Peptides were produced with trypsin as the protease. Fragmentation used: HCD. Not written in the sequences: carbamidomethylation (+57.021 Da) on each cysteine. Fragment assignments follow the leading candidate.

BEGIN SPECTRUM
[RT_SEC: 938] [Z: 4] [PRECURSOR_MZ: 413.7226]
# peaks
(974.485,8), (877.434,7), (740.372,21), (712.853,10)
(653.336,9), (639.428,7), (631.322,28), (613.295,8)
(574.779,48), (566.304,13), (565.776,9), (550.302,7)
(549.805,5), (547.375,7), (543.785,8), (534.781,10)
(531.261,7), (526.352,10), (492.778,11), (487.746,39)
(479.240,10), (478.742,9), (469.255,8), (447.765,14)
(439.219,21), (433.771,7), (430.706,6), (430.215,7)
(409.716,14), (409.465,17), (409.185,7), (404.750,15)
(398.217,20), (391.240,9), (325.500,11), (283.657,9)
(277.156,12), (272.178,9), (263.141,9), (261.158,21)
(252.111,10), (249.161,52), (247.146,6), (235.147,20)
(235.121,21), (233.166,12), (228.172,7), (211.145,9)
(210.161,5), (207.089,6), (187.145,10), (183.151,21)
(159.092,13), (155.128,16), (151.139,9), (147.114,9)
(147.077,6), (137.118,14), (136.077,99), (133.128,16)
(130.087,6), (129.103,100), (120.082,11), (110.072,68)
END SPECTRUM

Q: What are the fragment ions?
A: 110.072 [Imm-H] | 129.103 [y1-H2O] | 130.087 [y1-NH3] | 136.077 [Imm-Y] | 147.114 [y1] | 210.161 [b2-H2O] | 211.145 [b2-NH3] | 228.172 [b2] | 235.121 [PH internal] | 235.147 [VY-CO internal] | 249.161 [YI-CO internal] | 252.111 [HN internal] | 261.158 [y2] | 263.141 [VY internal] | 277.156 [YI internal] | 283.657 [y5++] | 325.500 [y9+++] | 391.240 [b3] | 398.217 [y3] | 409.185 [SSPH internal] | 409.465 [precursor-NH3++++] | 409.716 [precursor-NH3++++ 13C] | 430.215 [y8-H2O++] | 430.706 [y8-NH3++] | 439.219 [y8++] | 469.255 [y4] | 478.742 [y9-H2O++] | 479.240 [y9-H2O++ 13C] | 487.746 [y9++] | 531.261 [y10++] | 534.781 [b10-H2O++] | 543.785 [b10++] | 565.776 [y11-H2O++] | 566.304 [y5] | 574.779 [y11++] | 631.322 [y12++] | 653.336 [y6] | 712.853 [y13++] | 740.372 [y7] | 877.434 [y8] | 974.485 [y9]

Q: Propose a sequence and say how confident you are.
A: {"KVYISSPHSSPAHNK": "99%"}